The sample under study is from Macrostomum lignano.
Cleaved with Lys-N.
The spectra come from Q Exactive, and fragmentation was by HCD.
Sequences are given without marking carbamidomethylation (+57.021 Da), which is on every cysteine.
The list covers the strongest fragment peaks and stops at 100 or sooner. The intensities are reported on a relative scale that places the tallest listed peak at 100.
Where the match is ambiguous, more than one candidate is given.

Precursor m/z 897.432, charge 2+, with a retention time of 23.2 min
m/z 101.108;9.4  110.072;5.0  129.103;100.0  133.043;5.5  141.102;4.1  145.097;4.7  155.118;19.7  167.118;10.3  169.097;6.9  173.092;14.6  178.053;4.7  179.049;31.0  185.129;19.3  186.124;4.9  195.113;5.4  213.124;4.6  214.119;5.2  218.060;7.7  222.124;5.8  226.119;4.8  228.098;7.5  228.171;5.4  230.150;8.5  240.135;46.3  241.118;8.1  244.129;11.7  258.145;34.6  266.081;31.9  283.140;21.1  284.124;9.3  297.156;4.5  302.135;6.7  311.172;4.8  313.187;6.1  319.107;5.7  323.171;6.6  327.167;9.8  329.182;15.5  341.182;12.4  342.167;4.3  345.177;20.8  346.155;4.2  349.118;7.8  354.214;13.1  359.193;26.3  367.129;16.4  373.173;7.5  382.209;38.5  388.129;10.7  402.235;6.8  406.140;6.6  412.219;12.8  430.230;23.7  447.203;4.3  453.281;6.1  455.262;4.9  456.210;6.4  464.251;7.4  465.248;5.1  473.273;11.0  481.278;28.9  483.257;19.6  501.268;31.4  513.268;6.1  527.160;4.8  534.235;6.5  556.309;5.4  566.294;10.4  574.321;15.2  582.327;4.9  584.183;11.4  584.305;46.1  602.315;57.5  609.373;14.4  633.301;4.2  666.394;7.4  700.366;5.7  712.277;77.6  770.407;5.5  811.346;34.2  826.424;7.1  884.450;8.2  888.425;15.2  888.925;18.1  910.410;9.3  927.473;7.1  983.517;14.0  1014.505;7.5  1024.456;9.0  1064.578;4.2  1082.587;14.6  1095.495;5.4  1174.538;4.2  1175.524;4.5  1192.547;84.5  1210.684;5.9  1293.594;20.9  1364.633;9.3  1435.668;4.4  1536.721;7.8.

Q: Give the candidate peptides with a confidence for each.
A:
1. KETAATPANVVKGCTSC (high, 99%)

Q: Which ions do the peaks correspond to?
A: 1192.547 = y11+, 712.277 = y6+, 602.315 = b6+, 240.135 = b2-H2O+, 584.305 = b6-H2O+, 382.209 = internal PANV, 258.145 = b2+, 811.346 = y7+, 266.081 = y2+, 501.268 = b5+, 179.049 = y1+, 481.278 = internal PANVV, 359.193 = b3+, 430.230 = b4+, 283.140 = internal PAN, 1293.594 = y12+, 345.177 = internal TAAT, 483.257 = b5-H2O+, 888.925 = prec-NH3++, 367.129 = y3+, 574.321 = a6+, 888.425 = prec-H2O++, 173.092 = internal TA, 1082.587 = b11+, 609.373 = internal PANVVK, 983.517 = b10+, 412.219 = b4-H2O+, 341.182 = b3-H2O+, 244.129 = internal TAA, 584.183 = y5+, 473.273 = a5+, 101.108 = a1+, 1364.633 = y13+, 910.410 = y8+, 284.124 = internal ETA-H2O, 1024.456 = y9+, 230.150 = a2+, 884.450 = b9+, 241.118 = b2-NH3+, 1536.721 = y15+, 349.118 = y3-H2O+, 218.060 = internal GC, 373.173 = internal ETAA, 169.097 = internal PA, 402.235 = a4+, 302.135 = internal ETA, 406.140 = internal GCTS, 313.187 = internal NVV, 1210.684 = b12+, 319.107 = internal GCT, 133.043 = immonium C(cam), 770.407 = b8+, 228.171 = internal VK, 1095.495 = y10+, 214.119 = internal NV, 186.124 = internal KG, 527.160 = y4+, 226.119 = internal TAA-H2O, 145.097 = internal TA-CO, 1175.524 = y11-NH3+, 1435.668 = y14+, 342.167 = b3-NH3+, 447.203 = internal KGCT, 1174.538 = y11-H2O+, 346.155 = internal KGC, 1064.578 = b11-H2O+, 141.102 = internal PA-CO

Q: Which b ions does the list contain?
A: b2, b3, b4, b5, b6, b8, b9, b10, b11 and b12.

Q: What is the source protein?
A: Secreted protein (A0A1I8IFH2), residues 88 to 104; the same sequence is also encoded elsewhere (other genes: 3).

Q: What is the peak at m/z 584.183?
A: m/z 584.183 is identified as y5+, representing the last 5 residues (GCTSC), charge 1+.

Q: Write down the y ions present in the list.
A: y1, y2, y3, y4, y5, y6, y7, y8, y9, y10, y11, y12, y13, y14 and y15.